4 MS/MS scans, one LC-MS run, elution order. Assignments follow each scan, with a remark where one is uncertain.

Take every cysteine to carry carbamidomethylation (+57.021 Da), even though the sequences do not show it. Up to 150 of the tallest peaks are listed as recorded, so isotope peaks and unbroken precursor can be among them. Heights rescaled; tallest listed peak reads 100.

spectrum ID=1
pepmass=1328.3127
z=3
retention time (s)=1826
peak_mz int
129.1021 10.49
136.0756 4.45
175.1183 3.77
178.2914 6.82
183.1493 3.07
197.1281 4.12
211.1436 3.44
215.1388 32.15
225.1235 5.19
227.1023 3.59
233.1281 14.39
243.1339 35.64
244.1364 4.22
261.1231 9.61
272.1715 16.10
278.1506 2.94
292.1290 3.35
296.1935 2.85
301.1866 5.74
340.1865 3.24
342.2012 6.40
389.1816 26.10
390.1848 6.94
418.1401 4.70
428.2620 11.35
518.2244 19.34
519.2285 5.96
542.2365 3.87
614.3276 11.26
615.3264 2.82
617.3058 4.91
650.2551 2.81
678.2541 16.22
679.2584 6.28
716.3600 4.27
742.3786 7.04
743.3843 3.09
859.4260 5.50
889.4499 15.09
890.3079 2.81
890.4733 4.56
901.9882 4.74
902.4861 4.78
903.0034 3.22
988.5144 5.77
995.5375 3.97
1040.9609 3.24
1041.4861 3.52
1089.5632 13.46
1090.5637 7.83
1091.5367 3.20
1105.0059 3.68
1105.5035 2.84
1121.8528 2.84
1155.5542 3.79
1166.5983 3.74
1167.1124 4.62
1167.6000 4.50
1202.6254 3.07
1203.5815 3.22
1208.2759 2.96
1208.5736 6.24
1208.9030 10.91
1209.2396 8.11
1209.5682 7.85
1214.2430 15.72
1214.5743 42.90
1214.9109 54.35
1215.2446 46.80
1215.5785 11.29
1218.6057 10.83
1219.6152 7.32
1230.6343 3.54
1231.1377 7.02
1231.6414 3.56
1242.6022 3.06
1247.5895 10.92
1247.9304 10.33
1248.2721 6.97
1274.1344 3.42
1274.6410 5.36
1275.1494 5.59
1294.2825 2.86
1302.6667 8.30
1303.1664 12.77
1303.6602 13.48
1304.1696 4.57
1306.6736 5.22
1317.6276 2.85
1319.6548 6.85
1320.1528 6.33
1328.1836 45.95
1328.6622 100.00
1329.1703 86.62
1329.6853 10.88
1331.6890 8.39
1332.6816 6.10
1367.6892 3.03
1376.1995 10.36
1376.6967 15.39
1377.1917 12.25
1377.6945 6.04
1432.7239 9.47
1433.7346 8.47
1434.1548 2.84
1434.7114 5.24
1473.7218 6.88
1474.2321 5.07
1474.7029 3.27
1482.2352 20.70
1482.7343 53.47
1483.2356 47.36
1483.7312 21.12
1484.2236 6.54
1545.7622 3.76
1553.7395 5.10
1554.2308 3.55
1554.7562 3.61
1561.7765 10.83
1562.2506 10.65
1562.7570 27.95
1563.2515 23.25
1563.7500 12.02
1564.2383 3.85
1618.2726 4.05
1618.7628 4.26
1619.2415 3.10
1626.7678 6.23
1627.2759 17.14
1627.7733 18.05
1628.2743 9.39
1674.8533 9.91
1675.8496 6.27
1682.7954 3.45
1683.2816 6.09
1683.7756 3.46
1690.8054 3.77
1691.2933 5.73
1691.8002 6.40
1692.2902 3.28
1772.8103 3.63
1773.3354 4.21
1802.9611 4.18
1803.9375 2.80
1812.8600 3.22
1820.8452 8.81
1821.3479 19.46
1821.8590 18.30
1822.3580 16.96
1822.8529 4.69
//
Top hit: EIVPYQECPDFGSGAGQSASVKLETLETVFQGEGVPR as its M+1 isotope
Certainty: 99%
From protein: Beta-gamma crystallin domain containing 3 (Crybg3, A0A338P6N4)
Stretches of unproven order: E1-I2, P4-Y5, P9-D10, G14-A15, G16-V21, G32-E33, G34-V35
Fragment ions:
175.1183  y1 +R
272.1715  y2 +P
428.2620  y4 +GV
614.3276  y6 +GE
742.3786  y7 +Q
889.4499  y8 +F
988.5144  y9 +V
1089.5632  y10 +T
1218.6057  y11 +E
1331.6890  y12 +L
1432.7239  y13 +T
1561.7765  y14 +E
1674.8533  y15 +L
1802.9611  y16 +K
901.9882  y16++
1166.5983  y22++
1230.6343  y24++ +GA
1274.1344  y25++ +S
1302.6667  y26++ +G
1376.1995  y27++ +F
1482.2352  y29++ +PD
1562.2506  y30++ +C
1626.7678  y31++ +E
1690.8054  y32++ +Q
1820.8452  y34++ +PY
1214.2430  y34+++
243.1339  b2 +EI
342.2012  b3 +V
859.4260  b7
1367.6892  y27-NH3++
1473.7218  y29-NH3++
1553.7395  y30-NH3++
1618.2726  y31-NH3++
225.1235  b2-H2O
215.1388  a2
197.1281  internal VP
233.1281  internal PY-CO
261.1231  internal PY
292.1290  internal YQ
389.1816  internal PYQ
418.1401  internal QEC
518.2244  internal PYQE
678.2541  internal PYQEC
136.0756  Y immonium
244.1364  b2 isotope
390.1848  internal PYQ isotope
519.2285  internal PYQE isotope
615.3264  y6 isotope
679.2584  internal PYQEC isotope
743.3843  y7 isotope
902.4861  y16++ isotope
1090.5637  y10 isotope
1214.5743  y34+++ isotope
1214.9109  y34+++ 2nd isotope
1215.2446  y34+++ 3rd isotope
1219.6152  y11 isotope
1231.1377  y24++ isotope
1231.6414  y24++ 2nd isotope
1274.6410  y25++ isotope
1275.1494  y25++ 2nd isotope
1303.1664  y26++ isotope
1303.6602  y26++ 2nd isotope
1304.1696  y26++ 3rd isotope
1332.6816  y12 isotope
1376.6967  y27++ isotope
1377.1917  y27++ 2nd isotope
1377.6945  y27++ 3rd isotope
1433.7346  y13 isotope
1474.2321  y29-NH3++ isotope
1482.7343  y29++ isotope
1483.2356  y29++ 2nd isotope
1483.7312  y29++ 3rd isotope
1554.2308  y30-NH3++ isotope
1562.7570  y30++ isotope
1563.2515  y30++ 2nd isotope
1563.7500  y30++ 3rd isotope
1618.7628  y31-NH3++ isotope
1627.2759  y31++ isotope
1627.7733  y31++ 2nd isotope
1628.2743  y31++ 3rd isotope
1675.8496  y15 isotope
1691.2933  y32++ isotope
1691.8002  y32++ 2nd isotope
1692.2902  y32++ 3rd isotope
1821.3479  y34++ isotope
1821.8590  y34++ 2nd isotope
1822.3580  y34++ 3rd isotope

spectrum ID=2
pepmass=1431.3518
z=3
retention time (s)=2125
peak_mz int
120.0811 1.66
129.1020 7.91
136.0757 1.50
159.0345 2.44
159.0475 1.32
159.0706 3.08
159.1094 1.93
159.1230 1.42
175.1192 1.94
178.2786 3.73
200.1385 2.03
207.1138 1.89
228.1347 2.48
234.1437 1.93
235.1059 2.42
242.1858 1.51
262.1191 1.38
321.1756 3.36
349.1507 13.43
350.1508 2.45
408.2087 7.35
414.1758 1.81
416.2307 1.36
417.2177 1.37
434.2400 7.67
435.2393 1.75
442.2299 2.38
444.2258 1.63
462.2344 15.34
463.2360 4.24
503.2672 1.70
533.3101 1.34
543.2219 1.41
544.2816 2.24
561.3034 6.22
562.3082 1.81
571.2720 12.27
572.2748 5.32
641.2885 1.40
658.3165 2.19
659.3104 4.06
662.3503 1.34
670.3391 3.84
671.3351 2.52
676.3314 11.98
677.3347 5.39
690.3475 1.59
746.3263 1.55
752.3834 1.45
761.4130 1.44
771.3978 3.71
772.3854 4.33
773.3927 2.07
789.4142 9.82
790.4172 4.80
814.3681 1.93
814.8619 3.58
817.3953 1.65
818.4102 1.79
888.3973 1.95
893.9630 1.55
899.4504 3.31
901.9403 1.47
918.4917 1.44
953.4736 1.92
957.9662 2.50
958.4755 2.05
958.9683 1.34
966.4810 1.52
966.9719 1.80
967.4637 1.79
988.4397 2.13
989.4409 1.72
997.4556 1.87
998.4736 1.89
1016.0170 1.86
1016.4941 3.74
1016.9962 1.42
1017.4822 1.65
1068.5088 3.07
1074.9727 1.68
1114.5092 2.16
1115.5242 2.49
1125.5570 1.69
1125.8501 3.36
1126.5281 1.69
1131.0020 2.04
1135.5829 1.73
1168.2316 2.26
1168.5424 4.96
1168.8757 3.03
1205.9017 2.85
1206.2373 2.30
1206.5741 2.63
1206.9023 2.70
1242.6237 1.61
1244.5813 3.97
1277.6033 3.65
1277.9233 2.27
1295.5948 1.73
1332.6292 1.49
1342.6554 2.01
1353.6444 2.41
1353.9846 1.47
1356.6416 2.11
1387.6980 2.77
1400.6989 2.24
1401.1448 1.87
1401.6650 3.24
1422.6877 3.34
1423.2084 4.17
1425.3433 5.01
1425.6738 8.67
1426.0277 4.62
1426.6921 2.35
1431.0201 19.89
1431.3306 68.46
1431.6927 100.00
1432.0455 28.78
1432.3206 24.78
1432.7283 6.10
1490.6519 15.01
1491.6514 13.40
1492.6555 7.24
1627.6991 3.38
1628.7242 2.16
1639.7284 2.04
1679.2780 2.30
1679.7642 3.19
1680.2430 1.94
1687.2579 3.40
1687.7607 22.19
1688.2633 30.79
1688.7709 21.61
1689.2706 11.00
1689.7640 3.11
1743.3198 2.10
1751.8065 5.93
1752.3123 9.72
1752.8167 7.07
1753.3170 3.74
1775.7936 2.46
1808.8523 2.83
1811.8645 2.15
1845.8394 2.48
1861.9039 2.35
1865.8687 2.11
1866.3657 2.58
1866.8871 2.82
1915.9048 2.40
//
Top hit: SFNIVDIKPANMEELTEVITAAEFHPNSCN[Deamidated]TFVYSSSK as its M+1 isotope
Certainty: 40%
Competing matches: SFNIVDIKPANMEELTEVITAAEFHPN[Deamidated]SCNTFVYSSSK as its M+1 isotope (confidence 40%); SFNIVDIKPAN[Deamidated]MEELTEVITAAEFHPNSCNTFVYSSSK as its M+1 isotope (confidence 5%)
From protein: Serine/threonine-protein phosphatase 2A 55 kDa regulatory subunit B alpha isoform (Ppp2r2a, Q6P1F6)
Fragment ions for the first candidate:
234.1437  y2 +SK
321.1756  y3 +S
408.2087  y4 +S
571.2720  y5 +Y
670.3391  y6 +V
817.3953  y7 +F
746.3263  y13++
1628.7242  y14 +H
814.8619  y14++
1775.7936  y15 +F
888.3973  y15++
988.4397  y17++ +AE
1131.0020  y20++ +ITA
1295.5948  y23++ +TEV
1687.7607  y30++
1751.8065  y31++ +K
1865.8687  y33++ +DI
235.1059  b2 +SF
349.1507  b3 +N
462.2344  b4 +I
561.3034  b5 +V
676.3314  b6 +D
789.4142  b7 +I
901.9403  b16++
966.4810  b17++ +E
1016.0170  b18++ +V
1400.6989  b25++
1687.2579  b30++
129.1020  y1-H2O
1679.2780  y30-NH3++
1743.3198  y31-NH3++
444.2258  b4-H2O
544.2816  b5-NH3
658.3165  b6-H2O
659.3104  b6-NH3
771.3978  b7-H2O
772.3854  b7-NH3
957.9662  b17-NH3++
207.1138  a2
434.2400  a4
533.3101  a5
1425.3433  p-NH3+++
1431.0201  p+++
200.1385  internal NI-CO
228.1347  internal NI
242.1858  internal IK
262.1191  internal FN
414.1758  internal EFH
442.2299  internal NIVD
543.2219  internal PANME
120.0811  F immonium
136.0757  Y immonium
350.1508  b3 isotope
435.2393  a4 isotope
463.2360  b4 isotope
562.3082  b5 isotope
572.2748  y5 isotope
677.3347  b6 isotope
773.3927  b7-NH3 isotope
790.4172  b7 isotope
958.4755  b17-NH3++ isotope
1425.6738  p-NH3+++ isotope
1688.2633  y30++ isotope
1688.7709  y30++ 2nd isotope
1689.2706  y30++ 3rd isotope
1752.3123  y31++ isotope
1752.8167  y31++ 2nd isotope
1753.3170  y31++ 3rd isotope
1866.3657  y33++ isotope

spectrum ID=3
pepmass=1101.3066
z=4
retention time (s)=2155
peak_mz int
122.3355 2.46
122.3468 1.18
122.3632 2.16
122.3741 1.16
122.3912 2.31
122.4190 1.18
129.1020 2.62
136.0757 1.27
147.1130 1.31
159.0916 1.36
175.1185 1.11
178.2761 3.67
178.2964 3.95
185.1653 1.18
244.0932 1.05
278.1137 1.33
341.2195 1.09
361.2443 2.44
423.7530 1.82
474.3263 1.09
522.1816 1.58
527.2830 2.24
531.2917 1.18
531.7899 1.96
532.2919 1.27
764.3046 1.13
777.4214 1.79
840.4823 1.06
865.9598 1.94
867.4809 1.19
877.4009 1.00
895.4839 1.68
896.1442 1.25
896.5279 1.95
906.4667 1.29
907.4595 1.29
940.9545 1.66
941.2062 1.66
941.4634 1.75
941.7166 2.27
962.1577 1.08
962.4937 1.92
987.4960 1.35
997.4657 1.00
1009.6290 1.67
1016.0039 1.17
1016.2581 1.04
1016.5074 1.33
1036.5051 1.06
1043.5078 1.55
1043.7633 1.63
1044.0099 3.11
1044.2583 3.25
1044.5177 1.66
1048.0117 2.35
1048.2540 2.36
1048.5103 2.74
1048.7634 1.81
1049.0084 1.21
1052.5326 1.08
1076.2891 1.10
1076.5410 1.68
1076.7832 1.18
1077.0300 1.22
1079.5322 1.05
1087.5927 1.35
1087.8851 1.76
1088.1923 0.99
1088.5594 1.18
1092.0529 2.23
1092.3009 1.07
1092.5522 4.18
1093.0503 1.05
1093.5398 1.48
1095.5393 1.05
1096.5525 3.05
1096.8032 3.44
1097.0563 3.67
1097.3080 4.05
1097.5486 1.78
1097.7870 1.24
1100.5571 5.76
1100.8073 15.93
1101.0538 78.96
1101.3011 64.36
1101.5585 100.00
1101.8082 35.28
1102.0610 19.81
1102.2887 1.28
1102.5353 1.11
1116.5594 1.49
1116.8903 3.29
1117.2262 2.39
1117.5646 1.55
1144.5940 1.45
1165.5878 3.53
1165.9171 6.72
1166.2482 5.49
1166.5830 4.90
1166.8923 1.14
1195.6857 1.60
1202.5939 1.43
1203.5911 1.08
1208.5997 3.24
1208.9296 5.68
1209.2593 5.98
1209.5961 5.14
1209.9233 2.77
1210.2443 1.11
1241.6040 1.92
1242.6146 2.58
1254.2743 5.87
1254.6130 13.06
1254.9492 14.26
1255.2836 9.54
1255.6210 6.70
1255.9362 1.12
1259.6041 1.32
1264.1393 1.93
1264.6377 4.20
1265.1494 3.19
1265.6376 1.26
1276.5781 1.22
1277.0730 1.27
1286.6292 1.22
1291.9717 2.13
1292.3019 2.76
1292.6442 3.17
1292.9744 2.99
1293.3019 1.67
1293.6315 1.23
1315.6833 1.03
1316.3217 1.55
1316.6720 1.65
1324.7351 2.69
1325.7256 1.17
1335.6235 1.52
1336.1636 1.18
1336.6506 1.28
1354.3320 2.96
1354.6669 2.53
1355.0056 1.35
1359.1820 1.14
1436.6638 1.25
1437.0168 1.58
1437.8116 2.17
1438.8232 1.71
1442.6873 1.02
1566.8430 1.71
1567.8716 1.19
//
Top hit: VLQDAIHEFSGTCEELRVTIANADLALAQGDTDRALSMLR as its M+2 isotope
Certainty: 90%
From protein: Tetratricopeptide repeat protein 21B (Ttc21b, Q0HA38)
Stretches of unproven order: V1-Q3, S10-E15, L16-A21, A23-D24, L25-D31, T32-D33, R34-L39
Fragment ions:
175.1185  y1 +R
423.7530  y7++
531.7899  y9++ +TD
865.9598  y16++
1016.0039  y19++ +NAD
895.4839  y25+++
1116.5594  y31+++
1165.5878  y32+++ +F
1208.5997  y33+++ +E
1254.2743  y34+++ +H
1291.9717  y35+++ +I
1315.6833  y36+++ +A
341.2195  b3 +VLQ
527.2830  b5 +DA
777.4214  b7 +IH
906.4667  b8 +E
1242.6146  b22++
1335.6235  b24++ +AD
1036.5051  b9-NH3
185.1653  a2
1096.5525  p-NH3++++
1100.8073  p++++
532.2919  y9++ isotope
1016.5074  y19++ isotope
1096.8032  p-NH3++++ isotope
1097.0563  p-NH3++++ 2nd isotope
1097.3080  p-NH3++++ 3rd isotope
1101.0538  p++++ isotope
1101.3011  p++++ 2nd isotope
1101.5585  p++++ 3rd isotope
1116.8903  y31+++ isotope
1117.2262  y31+++ 2nd isotope
1117.5646  y31+++ 3rd isotope
1165.9171  y32+++ isotope
1166.2482  y32+++ 2nd isotope
1166.5830  y32+++ 3rd isotope
1208.9296  y33+++ isotope
1209.2593  y33+++ 2nd isotope
1209.5961  y33+++ 3rd isotope
1254.6130  y34+++ isotope
1254.9492  y34+++ 2nd isotope
1255.2836  y34+++ 3rd isotope
1292.3019  y35+++ isotope
1292.6442  y35+++ 2nd isotope
1292.9744  y35+++ 3rd isotope

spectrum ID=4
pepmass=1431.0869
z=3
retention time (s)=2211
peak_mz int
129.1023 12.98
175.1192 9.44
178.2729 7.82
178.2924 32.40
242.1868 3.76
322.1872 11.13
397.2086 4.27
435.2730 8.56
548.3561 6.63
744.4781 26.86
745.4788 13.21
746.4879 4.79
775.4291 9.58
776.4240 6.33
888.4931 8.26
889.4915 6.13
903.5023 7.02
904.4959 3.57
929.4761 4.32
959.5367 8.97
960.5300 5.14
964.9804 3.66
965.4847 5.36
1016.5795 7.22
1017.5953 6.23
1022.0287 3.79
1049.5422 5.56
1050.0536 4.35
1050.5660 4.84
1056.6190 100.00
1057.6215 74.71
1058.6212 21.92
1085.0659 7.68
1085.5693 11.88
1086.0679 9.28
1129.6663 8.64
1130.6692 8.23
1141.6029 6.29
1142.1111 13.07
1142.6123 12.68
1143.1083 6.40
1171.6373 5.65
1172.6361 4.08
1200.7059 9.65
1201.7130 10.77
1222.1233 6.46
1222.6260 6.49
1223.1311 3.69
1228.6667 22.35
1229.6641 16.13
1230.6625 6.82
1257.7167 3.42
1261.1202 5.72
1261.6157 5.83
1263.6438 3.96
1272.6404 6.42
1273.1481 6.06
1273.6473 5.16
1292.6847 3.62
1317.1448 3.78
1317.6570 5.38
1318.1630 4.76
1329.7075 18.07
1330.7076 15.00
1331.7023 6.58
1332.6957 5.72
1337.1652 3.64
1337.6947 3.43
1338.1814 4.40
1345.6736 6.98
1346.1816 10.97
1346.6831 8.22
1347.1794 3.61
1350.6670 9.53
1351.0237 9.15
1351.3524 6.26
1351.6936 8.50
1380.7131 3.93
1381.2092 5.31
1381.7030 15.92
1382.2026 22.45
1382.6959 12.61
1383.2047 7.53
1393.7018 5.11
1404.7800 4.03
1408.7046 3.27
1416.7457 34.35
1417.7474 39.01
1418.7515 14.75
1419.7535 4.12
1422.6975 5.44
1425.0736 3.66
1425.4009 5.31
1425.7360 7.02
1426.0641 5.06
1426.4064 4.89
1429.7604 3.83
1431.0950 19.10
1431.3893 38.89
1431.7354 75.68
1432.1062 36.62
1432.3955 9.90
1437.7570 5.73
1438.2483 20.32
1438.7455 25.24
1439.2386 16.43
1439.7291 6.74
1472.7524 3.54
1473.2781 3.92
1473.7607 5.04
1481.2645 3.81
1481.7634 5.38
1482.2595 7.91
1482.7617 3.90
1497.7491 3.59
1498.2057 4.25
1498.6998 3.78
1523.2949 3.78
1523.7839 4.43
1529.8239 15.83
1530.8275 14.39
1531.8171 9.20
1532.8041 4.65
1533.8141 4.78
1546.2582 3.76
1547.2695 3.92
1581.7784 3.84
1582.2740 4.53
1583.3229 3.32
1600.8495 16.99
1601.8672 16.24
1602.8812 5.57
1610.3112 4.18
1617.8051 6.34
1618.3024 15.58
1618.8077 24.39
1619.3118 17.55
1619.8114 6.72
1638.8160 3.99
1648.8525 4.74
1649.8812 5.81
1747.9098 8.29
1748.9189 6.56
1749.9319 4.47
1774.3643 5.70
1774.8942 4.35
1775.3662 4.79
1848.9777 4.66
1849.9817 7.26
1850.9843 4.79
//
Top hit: LKPEGLHQLLAGFEDKSAYALCTFALSTGDPSQPVLLFR as its M+1 isotope
Certainty: 99%
From protein: Inosine triphosphate pyrophosphatase (Itpa, Q9D892)
Stretches of unproven order: L1-K2, P3-H7, K16-Y19, P31-Q33, P34-V35
Fragment ions:
175.1192  y1 +R
322.1872  y2 +F
435.2730  y3 +L
548.3561  y4 +L
744.4781  y6 +PV
1056.6190  y9 +PSQ
1171.6373  y10 +D
1228.6667  y11 +G
1329.7075  y12 +T
1416.7457  y13 +S
1529.8239  y14 +L
1600.8495  y15 +A
1747.9098  y16 +F
1848.9777  y17 +T
242.1868  b2 +LK
775.4291  b7
903.5023  b8 +Q
1016.5795  b9 +L
1129.6663  b10 +L
1200.7059  b11 +A
1257.7167  b12 +G
1404.7800  b13 +F
1533.8141  b14 +E
1648.8525  b15 +D
1049.5422  b19++
1085.0659  b20++ +A
1141.6029  b21++ +L
1345.6736  b24++ +CTF
1437.7570  b26++ +AL
1481.2645  b27++ +S
1617.8051  b30++ +TGD
1263.6438  b23-NH3++
1337.1652  b24-NH3++
1472.7524  b27-NH3++
1523.2949  b28-NH3++
1425.0736  p-NH3+++
397.2086  internal PEGL
745.4788  y6 isotope
746.4879  y6 2nd isotope
1057.6215  y9 isotope
1058.6212  y9 2nd isotope
1085.5693  b20++ isotope
1086.0679  b20++ 2nd isotope
1130.6692  b10 isotope
1142.1111  b21++ isotope
1142.6123  b21++ 2nd isotope
1143.1083  b21++ 3rd isotope
1172.6361  y10 isotope
1201.7130  b11 isotope
1229.6641  y11 isotope
1230.6625  y11 2nd isotope
1330.7076  y12 isotope
1331.7023  y12 2nd isotope
1332.6957  y12 3rd isotope
1346.1816  b24++ isotope
1346.6831  b24++ 2nd isotope
1347.1794  b24++ 3rd isotope
1417.7474  y13 isotope
1418.7515  y13 2nd isotope
1419.7535  y13 3rd isotope
1425.4009  p-NH3+++ isotope
1425.7360  p-NH3+++ 2nd isotope
1426.0641  p-NH3+++ 3rd isotope
1438.2483  b26++ isotope
1438.7455  b26++ 2nd isotope
1439.2386  b26++ 3rd isotope
1481.7634  b27++ isotope
1482.2595  b27++ 2nd isotope
1482.7617  b27++ 3rd isotope
1523.7839  b28-NH3++ isotope
1530.8275  y14 isotope
1618.3024  b30++ isotope
1618.8077  b30++ 2nd isotope
1619.3118  b30++ 3rd isotope
1748.9189  y16 isotope
1749.9319  y16 2nd isotope
1849.9817  y17 isotope
1850.9843  y17 2nd isotope

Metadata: The analysed material came from Mus musculus. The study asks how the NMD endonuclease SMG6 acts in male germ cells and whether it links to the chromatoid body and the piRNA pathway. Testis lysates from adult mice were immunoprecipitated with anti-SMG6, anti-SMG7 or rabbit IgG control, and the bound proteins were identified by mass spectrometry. Conditions of this sample: material: chromatoid body from testis; genotype: Smg6 germ-cell conditional knockout (Ngn3-Cre); extract: DDX4 immunoprecipitation (chromatoid body isolation). Digestion enzyme: trypsin. Data were collected with HCD fragmentation on LTQ Orbitrap Elite.